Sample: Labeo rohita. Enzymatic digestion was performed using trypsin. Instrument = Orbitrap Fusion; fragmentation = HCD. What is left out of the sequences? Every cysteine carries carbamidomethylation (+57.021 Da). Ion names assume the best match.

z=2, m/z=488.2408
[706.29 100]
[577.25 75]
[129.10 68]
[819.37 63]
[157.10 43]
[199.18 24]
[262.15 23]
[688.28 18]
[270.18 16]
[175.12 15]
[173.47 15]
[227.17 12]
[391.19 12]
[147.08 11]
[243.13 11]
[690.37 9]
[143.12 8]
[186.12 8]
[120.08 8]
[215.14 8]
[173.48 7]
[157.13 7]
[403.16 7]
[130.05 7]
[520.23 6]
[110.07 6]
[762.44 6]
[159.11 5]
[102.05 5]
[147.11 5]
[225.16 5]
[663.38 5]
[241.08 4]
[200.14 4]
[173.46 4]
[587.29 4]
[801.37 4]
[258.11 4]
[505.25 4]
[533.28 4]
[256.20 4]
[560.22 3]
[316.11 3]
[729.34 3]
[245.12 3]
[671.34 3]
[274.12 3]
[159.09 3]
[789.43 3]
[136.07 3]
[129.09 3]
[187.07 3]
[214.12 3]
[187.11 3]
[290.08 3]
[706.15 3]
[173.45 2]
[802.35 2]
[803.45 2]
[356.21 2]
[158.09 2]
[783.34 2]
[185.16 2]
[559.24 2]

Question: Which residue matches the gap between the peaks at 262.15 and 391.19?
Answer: Gap 129.04: glutamate (E), residue mass 129.04.

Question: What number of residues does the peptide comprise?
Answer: 8 residues in total.

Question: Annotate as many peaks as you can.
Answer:
  102.05 immonium E
  129.10 a(1)
  157.10 b(1)
  158.09 y(1)-17
  175.12 y(1)
  187.07 EG internal
  215.14 LE-28 internal
  243.13 LE internal
  245.12 y(2)-17
  262.15 y(2)
  270.18 b(2)
  316.11 EGE internal
  391.19 y(3)
  520.23 y(4)
  559.24 y(5)-18
  560.22 y(5)-17
  577.25 y(5)
  688.28 y(6)-18
  706.29 y(6)
  783.34 b(7)-18
  802.35 y(7)-17
  819.37 y(7)

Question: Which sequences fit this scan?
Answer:
1. (+43.01)-LLEGEESR (0.90)

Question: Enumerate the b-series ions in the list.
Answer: b1 and b2.

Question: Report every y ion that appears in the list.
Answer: y1, y2, y3, y4, y5, y6 and y7.